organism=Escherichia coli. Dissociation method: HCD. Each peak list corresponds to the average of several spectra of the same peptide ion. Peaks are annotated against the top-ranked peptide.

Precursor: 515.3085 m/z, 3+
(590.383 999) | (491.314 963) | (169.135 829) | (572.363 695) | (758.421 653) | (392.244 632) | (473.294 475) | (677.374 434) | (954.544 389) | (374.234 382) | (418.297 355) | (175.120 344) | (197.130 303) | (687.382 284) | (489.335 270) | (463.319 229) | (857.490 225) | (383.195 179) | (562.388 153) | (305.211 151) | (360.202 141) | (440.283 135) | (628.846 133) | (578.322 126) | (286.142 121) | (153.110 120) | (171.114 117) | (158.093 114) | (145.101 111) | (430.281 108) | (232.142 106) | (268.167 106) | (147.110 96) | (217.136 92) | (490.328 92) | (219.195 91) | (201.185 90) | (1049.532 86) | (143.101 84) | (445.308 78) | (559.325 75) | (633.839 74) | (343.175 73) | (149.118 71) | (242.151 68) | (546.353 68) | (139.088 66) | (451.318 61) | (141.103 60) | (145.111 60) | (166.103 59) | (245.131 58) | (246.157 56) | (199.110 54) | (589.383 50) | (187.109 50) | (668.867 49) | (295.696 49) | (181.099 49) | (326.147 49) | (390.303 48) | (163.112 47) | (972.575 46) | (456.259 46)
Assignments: 175.120 is y1+ +R, 232.142 is y2+ +G, 360.202 is y3+ +Q, 572.363 is y5+ +VL, 687.382 is y6+ +D, 758.421 is y7+ +A, 857.490 is y8+ +V, 954.544 is y9+ +P, 392.244 is b1+ +[+304.2054]-S, 491.314 is b2+ +V, 590.383 is b3+ +V, 972.575 is b7+, 158.093 is y1-NH3+, 343.175 is y3-NH3+, 456.259 is y4-NH3+, 463.319 is a2+, 562.388 is a3+, 169.135 is int(VP-CO), 171.114 is int(VA), 197.130 is int(VP), 242.151 is int(LQ), 268.167 is int(PVA), 286.142 is int(VAD), 383.195 is int(PVAD), 305.211 is intact tag
Peptide call: [+304.2054]-SVVPVADVLQGR
Certainty: confident, 99%
Theoretical neutral mass: 1542.9036 Da | Matched intensity: 64% | Bond coverage: 10 of 11 | From protein: Asparagine--tRNA ligase (asnS, P0A8M0) | Residues: 2-13 | Residues the ladder does not order: V8-L9